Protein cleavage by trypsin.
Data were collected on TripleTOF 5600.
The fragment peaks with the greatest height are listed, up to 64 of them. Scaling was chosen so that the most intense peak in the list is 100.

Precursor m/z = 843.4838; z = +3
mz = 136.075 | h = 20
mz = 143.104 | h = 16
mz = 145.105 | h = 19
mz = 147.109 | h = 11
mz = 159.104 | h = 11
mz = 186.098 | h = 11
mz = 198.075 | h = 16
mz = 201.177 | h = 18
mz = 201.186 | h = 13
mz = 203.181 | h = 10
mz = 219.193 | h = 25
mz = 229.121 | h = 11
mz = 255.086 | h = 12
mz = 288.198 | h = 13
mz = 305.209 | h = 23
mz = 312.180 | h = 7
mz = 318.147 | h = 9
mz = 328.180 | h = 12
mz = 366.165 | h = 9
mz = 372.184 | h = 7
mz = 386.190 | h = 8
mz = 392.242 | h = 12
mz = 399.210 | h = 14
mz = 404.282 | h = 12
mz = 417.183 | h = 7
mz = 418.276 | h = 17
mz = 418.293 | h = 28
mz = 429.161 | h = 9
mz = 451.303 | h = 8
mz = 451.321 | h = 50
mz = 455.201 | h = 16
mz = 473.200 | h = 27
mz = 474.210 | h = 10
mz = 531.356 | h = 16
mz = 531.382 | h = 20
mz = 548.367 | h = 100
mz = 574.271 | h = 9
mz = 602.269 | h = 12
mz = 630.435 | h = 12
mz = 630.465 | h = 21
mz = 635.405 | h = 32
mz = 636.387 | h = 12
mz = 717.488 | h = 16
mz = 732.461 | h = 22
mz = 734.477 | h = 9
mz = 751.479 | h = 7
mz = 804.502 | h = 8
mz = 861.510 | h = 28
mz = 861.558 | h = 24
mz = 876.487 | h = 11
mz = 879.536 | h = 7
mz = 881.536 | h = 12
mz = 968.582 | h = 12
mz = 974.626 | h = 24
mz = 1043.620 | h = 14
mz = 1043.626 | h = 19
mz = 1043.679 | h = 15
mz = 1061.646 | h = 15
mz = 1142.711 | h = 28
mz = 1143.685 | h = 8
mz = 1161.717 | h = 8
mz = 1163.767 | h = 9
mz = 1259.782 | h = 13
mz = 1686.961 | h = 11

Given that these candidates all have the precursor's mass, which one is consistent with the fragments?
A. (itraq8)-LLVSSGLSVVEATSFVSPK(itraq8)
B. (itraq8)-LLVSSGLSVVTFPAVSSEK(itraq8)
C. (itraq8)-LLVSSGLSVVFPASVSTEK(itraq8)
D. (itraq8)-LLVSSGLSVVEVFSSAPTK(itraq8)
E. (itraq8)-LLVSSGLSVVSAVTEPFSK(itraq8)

Result: A, (itraq8)-LLVSSGLSVVEATSFVSPK(itraq8). The b and y ion matches total 13 for A, 8 for B, 8 for C, 8 for D and 8 for E.

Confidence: 0.90
Assigned peaks:
b1 418.293
y1 451.321
b2 531.382
y2 548.367
y3 635.405
b4 717.488
y4 734.477
b5 804.502
y5 881.536
y6 968.582
b7 974.626
b8-H2O 1043.626
b8 1061.646
b9-H2O 1142.711
b10 1259.782